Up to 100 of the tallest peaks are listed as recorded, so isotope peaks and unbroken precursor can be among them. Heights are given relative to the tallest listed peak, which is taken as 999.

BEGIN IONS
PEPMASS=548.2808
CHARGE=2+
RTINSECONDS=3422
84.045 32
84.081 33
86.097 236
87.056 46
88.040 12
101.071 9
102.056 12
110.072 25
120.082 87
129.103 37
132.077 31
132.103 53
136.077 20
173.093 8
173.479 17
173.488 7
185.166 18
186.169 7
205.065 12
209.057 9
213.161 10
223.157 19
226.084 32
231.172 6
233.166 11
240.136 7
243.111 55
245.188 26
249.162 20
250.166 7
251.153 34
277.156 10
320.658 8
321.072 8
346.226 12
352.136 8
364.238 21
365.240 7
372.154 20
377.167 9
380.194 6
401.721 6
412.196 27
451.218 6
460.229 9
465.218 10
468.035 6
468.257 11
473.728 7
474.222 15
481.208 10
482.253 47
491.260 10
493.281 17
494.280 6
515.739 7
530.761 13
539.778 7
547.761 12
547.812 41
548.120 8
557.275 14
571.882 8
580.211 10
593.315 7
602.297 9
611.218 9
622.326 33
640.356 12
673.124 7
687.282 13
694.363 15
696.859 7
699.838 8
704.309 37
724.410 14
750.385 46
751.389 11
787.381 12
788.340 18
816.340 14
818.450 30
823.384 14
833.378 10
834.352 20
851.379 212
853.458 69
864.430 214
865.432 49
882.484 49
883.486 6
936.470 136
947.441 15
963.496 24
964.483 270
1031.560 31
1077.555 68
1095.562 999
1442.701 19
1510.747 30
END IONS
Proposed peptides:
#1 NQEKGM[+15.9949]FLI, almost certain
Modifications: oxidation on M6
Precursor error: +3.7 ppm
Intensity explained: 62%
Bond coverage: 7 of 8
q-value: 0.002
Protein match: Rho guanine nucleotide exchange factor 2 (ARHGEF2, Q92974)
Organism: Homo sapiens
Fragment annotation: immonium E-18 (84.045) | immonium K-17 (84.081) | immonium L/I (86.097) | a(1) (87.056) | immonium Q (101.071) | immonium E (102.056) | immonium F (120.082) | y(1) (132.103) | b(2)-17 (226.084) | b(2) (243.111) | y(2) (245.188) | internal-GM[+15.9949]F (352.136) | b(3) (372.154) | internal-GM[+15.9949]FL (465.218) | b(8)-18(2+) (473.728) | b(8)-17(2+) (474.222) | y(8)-18(2+) (482.253) | y(8)(2+) (491.260) | b(5) (557.275) | b(6)-17 (687.282) | b(6) (704.309) | y(6) (724.410) | b(7)-64 (787.381) | a(7) (823.384) | b(7)-17 (834.352) | b(7) (851.379) | y(7) (853.458) | b(8)-17 (947.441) | y(8)-17 (964.483) | parent (1095.562)

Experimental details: Species sampled: Homo sapiens. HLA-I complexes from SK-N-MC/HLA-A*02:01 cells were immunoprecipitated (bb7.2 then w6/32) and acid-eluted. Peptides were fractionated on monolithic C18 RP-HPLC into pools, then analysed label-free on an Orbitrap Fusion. Conditions of this sample: run type: fraction series; strain: SK-N-MC expressing HLA-A*02:01; material: cells; health: Ewing sarcoma; treatment: untreated; extract: HLA class I peptides (bb7.2 immunoprecipitation); fraction: 8. The workflow contained no protease digestion step. Instrument: Orbitrap Fusion.